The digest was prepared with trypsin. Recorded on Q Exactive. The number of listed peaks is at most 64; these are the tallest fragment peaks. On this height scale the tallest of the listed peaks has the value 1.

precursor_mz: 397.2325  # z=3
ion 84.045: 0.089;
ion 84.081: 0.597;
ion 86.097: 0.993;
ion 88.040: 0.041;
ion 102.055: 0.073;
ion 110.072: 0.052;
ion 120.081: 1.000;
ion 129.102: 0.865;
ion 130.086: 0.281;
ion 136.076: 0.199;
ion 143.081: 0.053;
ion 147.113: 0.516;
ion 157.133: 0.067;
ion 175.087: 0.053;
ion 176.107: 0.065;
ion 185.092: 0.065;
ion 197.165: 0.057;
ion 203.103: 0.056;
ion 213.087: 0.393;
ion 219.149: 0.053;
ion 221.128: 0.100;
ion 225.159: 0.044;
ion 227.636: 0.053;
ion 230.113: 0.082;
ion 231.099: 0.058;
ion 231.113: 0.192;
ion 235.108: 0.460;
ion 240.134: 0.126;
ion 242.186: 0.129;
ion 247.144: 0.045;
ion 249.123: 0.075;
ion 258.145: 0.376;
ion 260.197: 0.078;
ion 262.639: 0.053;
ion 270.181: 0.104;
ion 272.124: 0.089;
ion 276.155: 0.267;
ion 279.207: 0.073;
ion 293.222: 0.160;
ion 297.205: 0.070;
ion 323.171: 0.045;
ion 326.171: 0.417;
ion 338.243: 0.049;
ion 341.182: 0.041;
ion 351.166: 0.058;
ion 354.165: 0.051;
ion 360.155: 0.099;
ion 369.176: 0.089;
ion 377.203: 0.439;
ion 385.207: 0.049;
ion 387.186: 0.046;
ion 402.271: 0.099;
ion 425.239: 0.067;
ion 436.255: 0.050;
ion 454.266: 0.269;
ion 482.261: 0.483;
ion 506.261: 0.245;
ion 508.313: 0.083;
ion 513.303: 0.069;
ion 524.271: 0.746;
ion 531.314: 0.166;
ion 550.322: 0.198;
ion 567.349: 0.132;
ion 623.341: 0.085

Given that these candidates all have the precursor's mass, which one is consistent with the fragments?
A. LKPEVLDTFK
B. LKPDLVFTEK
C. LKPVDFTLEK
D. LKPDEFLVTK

Answer B: LKPDLVFTEK. The number of matched b and y ions is 4 for A, 10 for B, 3 for C and 4 for D.

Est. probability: 99%
What each peak is: 147.113 = y1 +K; 276.155 = y2 +E; 377.203 = y3 +T; 524.271 = y4 +F; 262.639 = y4^2+; 623.341 = y5 +V; 242.186 = b2 +LK; 454.266 = b4 +PD; 227.636 = b4^2+; 567.349 = b5 +L; 129.102 = y1-H2O; 130.086 = y1-NH3; 258.145 = y2-H2O; 506.261 = y4-H2O; 225.159 = b2-NH3; 436.255 = b4-H2O; 550.322 = b5-NH3; 185.092 = int. PD-CO; 203.103 = int. TE-CO; 213.087 = int. PD; 219.149 = int. VF-CO; 221.128 = int. FT-CO; 231.099 = int. TE; 231.113 = int. FT-H2O; 247.144 = int. VF; 249.123 = int. FT; 326.171 = int. PDL; 341.182 = int. KPD; 425.239 = int. PDLV; 84.045 = imm(E-H2O); 84.081 = imm(K-NH3); 86.097 = imm(L/I); 88.040 = imm(D); 102.055 = imm(E); 120.081 = imm(F)